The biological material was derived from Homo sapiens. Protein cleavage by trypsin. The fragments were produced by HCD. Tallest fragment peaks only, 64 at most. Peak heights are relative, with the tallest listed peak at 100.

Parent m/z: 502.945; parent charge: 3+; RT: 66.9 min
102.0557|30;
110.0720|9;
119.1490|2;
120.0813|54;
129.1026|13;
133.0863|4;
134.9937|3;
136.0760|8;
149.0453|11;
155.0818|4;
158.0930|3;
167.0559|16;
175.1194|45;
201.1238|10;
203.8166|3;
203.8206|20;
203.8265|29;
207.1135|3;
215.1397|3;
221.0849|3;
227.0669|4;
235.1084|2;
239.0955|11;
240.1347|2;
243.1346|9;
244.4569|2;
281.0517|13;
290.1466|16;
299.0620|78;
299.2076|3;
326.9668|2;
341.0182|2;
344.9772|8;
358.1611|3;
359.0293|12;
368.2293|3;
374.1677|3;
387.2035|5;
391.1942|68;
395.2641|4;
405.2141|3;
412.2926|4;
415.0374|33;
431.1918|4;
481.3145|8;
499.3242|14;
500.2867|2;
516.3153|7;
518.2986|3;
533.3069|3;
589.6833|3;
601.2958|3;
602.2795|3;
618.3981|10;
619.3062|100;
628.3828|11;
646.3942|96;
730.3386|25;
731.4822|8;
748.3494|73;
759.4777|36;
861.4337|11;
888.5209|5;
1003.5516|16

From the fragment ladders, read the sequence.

The precursor, m/z 502.945 with charge state 3+, has neutral mass 1505.813 Da.

y ladder, read from the C-terminal end, beginning with water plus a proton (19.018):
y1 175.1194: +156.1016 = R
y2 290.1466: +115.0272 = D
y3 391.1942: +101.0476 = T
y5 619.3062: +228.1120 = a gap that fits D + L/I, or E + V, or M + P (order open)
y6 748.3494: +129.0432 = E
y7 861.4337: +113.0843 = L/I
Delta (MH+ - last y): 645.39 = a stretch that the mass alone does not identify

Here is the b series, read from the N-terminus and starting from a proton (1.007):
b ion 299.2076: +298.2003 = a stretch that the mass alone does not identify
b ion 412.2926: +113.0850 = L/I
b ion 499.3242: +87.0316 = S
b ion 646.3942: +147.0700 = F
b ion 759.4777: +113.0835 = L/I
b ion 888.5209: +129.0432 = E
b ion 1003.5516: +115.0307 = D

b 1003.5516 plus y 391.1942 differs from the neutral mass plus two protons by 113.08 = L/I

These steps get as far as [gap 298.2003]LSFLEDLTDR, leaving the gaps open. Each L may be isoleucine.

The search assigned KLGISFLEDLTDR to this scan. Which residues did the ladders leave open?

- KLG: calculated 298.200, observed 298.2003
The peptide's calculated mass is 1505.809 Da.

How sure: 0.99
Fragment assignments: imm(E) = 102.06, imm(F) = 120.08, y1-NH3 = 158.09, y1 = 175.12, int(IS) = 201.12, int(SF-CO) = 207.11, int(LT) = 215.14, int(SF) = 235.11, int(LE) = 243.13, y2 = 290.15, b3 = 299.21, int(LED) = 358.16, y3-NH3 = 374.17, y3 = 391.19, b4-NH3 = 395.26, int(GISF) = 405.21, b4 = 412.29, b5-H2O = 481.31, b5 = 499.32, y5-H2O = 601.30, y5-NH3 = 602.28, a6 = 618.40, y5 = 619.31, b6-H2O = 628.38, b6 = 646.39, y6-H2O = 730.34, a7 = 731.48, y6 = 748.35, b7 = 759.48, y7 = 861.43, b8 = 888.52, b9 = 1003.55